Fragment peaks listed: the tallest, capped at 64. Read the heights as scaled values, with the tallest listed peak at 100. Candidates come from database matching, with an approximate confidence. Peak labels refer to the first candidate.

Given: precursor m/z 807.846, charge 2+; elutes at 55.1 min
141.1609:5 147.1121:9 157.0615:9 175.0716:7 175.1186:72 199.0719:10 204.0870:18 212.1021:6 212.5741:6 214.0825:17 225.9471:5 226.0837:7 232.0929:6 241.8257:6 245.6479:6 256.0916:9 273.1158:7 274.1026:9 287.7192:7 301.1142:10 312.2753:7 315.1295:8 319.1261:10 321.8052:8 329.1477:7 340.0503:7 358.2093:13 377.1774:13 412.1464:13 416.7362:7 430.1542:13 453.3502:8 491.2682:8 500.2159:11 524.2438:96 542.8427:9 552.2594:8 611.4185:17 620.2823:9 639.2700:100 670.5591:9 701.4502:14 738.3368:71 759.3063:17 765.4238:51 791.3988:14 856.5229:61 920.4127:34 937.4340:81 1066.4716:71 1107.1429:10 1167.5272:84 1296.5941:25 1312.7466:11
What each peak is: 157.0615 [b2-H2O], 175.0716 [b2], 175.1186 [y1], 214.0825 [b3-H2O], 232.0929 [b3], 256.0916 [int. GSE-H2O], 273.1158 [y2-NH3], 274.1026 [int. GSE], 301.1142 [b4-H2O], 319.1261 [b4], 329.1477 [int. EQA], 377.1774 [y3], 430.1542 [b5-H2O], 524.2438 [y4], 639.2700 [y5], 738.3368 [y6], 920.4127 [y8-NH3], 937.4340 [y8], 1066.4716 [y9], 1167.5272 [y10]
Peptide: SSGSETEQAVDFSDR [0.99]
Modifications: none
Molecular formula: C64H99N19O30
Matched intensity: 63%
Bonds covered: 11 of 14
Source protein: Histone acetyltransferase KAT7 (Kat7, Q810T5)
Protein's organism: Rattus norvegicus
Measured neutral mass: 1613.677 Da
Order taken from the database: Q8-A9, S13-D14

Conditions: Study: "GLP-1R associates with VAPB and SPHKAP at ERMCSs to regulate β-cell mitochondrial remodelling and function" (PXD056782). Organism of origin: Rattus norvegicus. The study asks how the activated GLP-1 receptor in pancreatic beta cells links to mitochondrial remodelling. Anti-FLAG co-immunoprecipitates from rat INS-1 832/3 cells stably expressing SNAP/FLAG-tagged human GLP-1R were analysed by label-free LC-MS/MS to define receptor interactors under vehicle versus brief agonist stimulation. Sample conditions: material: beta cell line (insulinoma cells); extract: anti-FLAG co-immunoprecipitate, on-bead tryptic digest. Peptides were generated by digestion with trypsin. Fragmentation: HCD; instrument: Q Exactive.